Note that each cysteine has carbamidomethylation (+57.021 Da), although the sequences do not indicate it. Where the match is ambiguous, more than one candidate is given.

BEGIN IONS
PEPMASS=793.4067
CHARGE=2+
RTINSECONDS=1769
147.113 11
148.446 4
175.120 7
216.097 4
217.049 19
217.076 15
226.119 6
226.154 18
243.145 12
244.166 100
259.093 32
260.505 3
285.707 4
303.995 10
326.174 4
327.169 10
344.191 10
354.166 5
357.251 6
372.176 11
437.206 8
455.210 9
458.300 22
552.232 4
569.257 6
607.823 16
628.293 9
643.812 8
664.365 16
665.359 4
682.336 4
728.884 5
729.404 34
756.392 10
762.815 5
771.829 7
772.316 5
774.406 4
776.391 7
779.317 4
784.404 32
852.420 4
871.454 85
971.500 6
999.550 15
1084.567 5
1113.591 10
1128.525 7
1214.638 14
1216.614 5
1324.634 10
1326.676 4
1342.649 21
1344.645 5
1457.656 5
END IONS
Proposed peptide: EEITNKPNSDTLPK (prob. 99%)
Chemical formula: C67H112N18O26 | Monoisotopic mass: 1584.7995 Da | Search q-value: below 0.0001 | Stretches of unproven order: N8-D10
Fragment annotation: y(2) at 244.166 | y(8) at 871.454 | precursor-H2O++ at 784.404 | b(2) at 259.093 | y(4) at 458.300 | b(12) at 1342.649 | y(2)-H2O at 226.154 | y(11)++ at 607.823 | y(12)++ at 664.365 | y(9) at 999.550 | y(11) at 1214.638 | internal-NK at 243.145 | b(3) at 372.176 | y(1) at 147.113 | b(12)-H2O at 1324.634 | y(7)-H2O at 756.392 | internal-TNK at 344.191 | y(10) at 1113.591 | b(4)-H2O at 455.210 | internal-PNSDTL at 628.293 | b(10) at 1128.525 | b(5)-H2O at 569.257 | y(3) at 357.251 | y(13)++ at 728.884 | b(3)-H2O at 354.166 | y(7) at 774.406 | internal-TN at 216.097

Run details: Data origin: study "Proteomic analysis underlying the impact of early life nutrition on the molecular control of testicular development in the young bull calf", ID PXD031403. Species of origin: Bos taurus. Recorded for this sample: material: testes parenchyma. The digesting enzyme was trypsin. Fragmentation: HCD; instrument: Q Exactive.